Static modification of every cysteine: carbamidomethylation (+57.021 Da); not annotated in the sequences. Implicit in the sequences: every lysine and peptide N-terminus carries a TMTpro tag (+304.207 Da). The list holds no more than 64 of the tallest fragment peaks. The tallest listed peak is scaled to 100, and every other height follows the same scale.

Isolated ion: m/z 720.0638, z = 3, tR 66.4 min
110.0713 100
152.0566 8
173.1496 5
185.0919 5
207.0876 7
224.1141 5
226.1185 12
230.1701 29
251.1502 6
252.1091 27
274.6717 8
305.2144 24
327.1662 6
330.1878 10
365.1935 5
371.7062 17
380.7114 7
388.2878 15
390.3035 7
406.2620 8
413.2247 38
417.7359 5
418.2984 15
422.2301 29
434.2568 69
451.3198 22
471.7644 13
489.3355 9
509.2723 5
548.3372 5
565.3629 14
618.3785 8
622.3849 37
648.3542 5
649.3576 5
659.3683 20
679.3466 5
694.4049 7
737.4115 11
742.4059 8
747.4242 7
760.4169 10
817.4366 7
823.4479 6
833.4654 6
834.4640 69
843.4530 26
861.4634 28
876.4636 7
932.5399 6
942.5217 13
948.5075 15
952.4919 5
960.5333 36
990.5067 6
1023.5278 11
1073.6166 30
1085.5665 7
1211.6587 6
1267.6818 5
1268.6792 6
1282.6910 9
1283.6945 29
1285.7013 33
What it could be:
* EPQTTVIHNPDGNK, high, 99%
Monoisotopic mass: 2157.1675 Da
Cleavages seen: 12 of 13
Observed mass: 2157.170 Da
Residues the ladder does not order: P2-Q3
Interpreted peaks: 451.32 y1; 565.36 y2; 622.38 y3; 737.41 y4; 834.46 y5; 417.74 y5++; 948.51 y6; 1085.57 y7; 649.36 y9++; 434.26 b1; 659.37 b3; 760.42 b4; 861.46 b5; 960.53 b6; 1073.62 b7; 548.34 y2-NH3; 274.67 y2-NH3++; 817.44 y5-NH3; 742.41 b4-H2O; 843.45 b5-H2O; 942.52 b6-H2O; 406.26 a1; 833.47 a5; 932.54 a6; 224.11 internal HN-CO; 226.12 internal PQ; 251.15 internal IH; 252.11 internal HN; 327.17 internal PQT; 365.19 internal IHN; 110.07 imm. H; 305.21 intact tag

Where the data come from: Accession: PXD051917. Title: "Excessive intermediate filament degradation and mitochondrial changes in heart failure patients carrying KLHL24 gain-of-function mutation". Origin (species): Homo sapiens. Protein digestion was performed with trypsin. Spectra from Orbitrap Exploris 480, fragmentation method HCD.